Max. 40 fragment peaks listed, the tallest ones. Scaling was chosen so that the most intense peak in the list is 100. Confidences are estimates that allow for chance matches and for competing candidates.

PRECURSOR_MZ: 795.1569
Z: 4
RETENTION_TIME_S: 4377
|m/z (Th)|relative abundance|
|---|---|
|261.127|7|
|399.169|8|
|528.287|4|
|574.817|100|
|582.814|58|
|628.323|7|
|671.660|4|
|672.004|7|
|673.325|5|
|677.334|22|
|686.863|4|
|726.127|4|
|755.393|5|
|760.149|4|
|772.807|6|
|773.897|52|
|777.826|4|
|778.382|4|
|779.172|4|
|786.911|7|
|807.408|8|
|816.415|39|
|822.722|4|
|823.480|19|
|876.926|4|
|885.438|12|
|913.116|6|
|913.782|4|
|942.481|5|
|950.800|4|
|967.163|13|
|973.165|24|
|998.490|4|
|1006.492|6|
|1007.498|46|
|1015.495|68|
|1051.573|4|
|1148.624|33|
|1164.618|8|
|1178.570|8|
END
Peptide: M[Oxidation]IPAVAANIHPTGSGPTPPGM[Oxidation]PPMPGNILGPR
Confidence in the match: 60%
Assigned peaks: 261.127 [b(2)], 399.169 [internal-PPGM[Oxidation]], 528.287 [b(5)], 574.817 [y(11) 2+], 773.897 [y(15) 2+], 807.408 [b(17)-H2O 2+], 816.415 [b(17) 2+], 823.480 [y(8)], 973.165 [y(30) 3+], 1006.492 [b(21)-H2O 2+], 1015.495 [b(21) 2+], 1051.573 [y(10)], 1148.624 [y(11)]

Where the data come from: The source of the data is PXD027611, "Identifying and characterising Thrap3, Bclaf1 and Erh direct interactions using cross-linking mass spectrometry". Species of origin: Mus musculus. Sample conditions: strain: mouse embryonic stem cells; material: nuclear extract; treatment: DSSO cross-linking; extract: anti-ARID1A immunoprecipitation, high-pH reversed-phase fractionated. Proteins were digested with trypsin. Fragment spectra were generated by CID and measured on Orbitrap Fusion Lumos.